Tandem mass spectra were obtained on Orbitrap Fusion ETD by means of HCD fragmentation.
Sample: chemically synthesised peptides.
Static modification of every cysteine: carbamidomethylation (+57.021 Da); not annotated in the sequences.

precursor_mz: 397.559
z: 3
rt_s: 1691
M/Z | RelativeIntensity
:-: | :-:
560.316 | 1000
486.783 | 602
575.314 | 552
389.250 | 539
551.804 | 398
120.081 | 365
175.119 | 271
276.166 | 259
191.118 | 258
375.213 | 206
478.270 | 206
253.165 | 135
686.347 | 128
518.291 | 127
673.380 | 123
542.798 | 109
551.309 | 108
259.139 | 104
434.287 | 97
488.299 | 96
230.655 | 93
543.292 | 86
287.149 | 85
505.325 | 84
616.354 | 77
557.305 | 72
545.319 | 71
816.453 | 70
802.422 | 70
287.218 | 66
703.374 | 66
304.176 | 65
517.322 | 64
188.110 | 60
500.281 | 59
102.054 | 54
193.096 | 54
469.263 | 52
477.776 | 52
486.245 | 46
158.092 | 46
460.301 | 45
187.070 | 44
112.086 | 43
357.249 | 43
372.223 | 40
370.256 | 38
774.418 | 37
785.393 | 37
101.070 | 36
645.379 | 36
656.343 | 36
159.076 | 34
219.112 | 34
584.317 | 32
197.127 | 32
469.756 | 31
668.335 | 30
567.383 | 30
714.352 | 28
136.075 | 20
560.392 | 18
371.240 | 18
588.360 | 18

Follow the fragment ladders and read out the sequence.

Precursor m/z = 397.559, charge = 3+, neutral mass = 1189.655 Da.

y ladder, starting at 19.018 for water plus a proton, read from the C-terminus:
y1 175.119: +156.101 = R
y2 276.166: +101.047 = T
y3 389.250: +113.084 = L/I
y4 518.291: +129.041 = E
y5 575.314: +57.023 = G
y6 703.374: +128.060 = Q
y7 816.453: +113.079 = L/I
From the last y ion to the whole peptide (MH+): 374.21 = a gap that this step does not resolve

b series (read from the N-terminus; start 1.007, a proton):
b2 219.112: +218.105 = a gap consistent with A + F
b3 375.213: +156.101 = R
b4 488.299: +113.086 = L/I
b5 616.354: +128.055 = Q
b6 673.380: +57.026 = G
b7 802.422: +129.042 = E
Final b -> MH+ less water: 370.23 = a gap that this step does not resolve

Combined: <gap 218.105>RLQGELTR. These steps give only the mass of each gap. Each L may be isoleucine.

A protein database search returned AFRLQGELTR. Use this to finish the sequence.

AF weighs 218.106, for the gap of 218.105.
Whole peptide: calculated 1189.657 Da, measured 1189.655.

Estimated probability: 0.99
Assignments:
101.070,Imm-Q
102.054,Imm-E
112.086,Imm-R-NH3
120.081,Imm-F
158.092,y1-NH3
159.076,int(GE-CO)
175.119,y1
187.070,int(GE)
188.110,b3^2+
191.118,a2
219.112,b2
259.139,y2-NH3
276.166,y2
304.176,int(FR)
371.240,y3-H2O
372.223,y3-NH3
375.213,b3
389.250,y3
460.301,a4
477.776,y8-H2O^2+
478.270,y8-NH3^2+
486.783,y8^2+
488.299,b4
500.281,y4-H2O
518.291,y4
545.319,int(FRLQ)
551.309,y9-H2O^2+
551.804,y9-NH3^2+
557.305,y5-H2O
560.316,y9^2+
575.314,y5
588.360,a5
616.354,b5
645.379,a6
656.343,b6-NH3
673.380,b6
686.347,y6-NH3
703.374,y6
774.418,a7
785.393,b7-NH3
802.422,b7
816.453,y7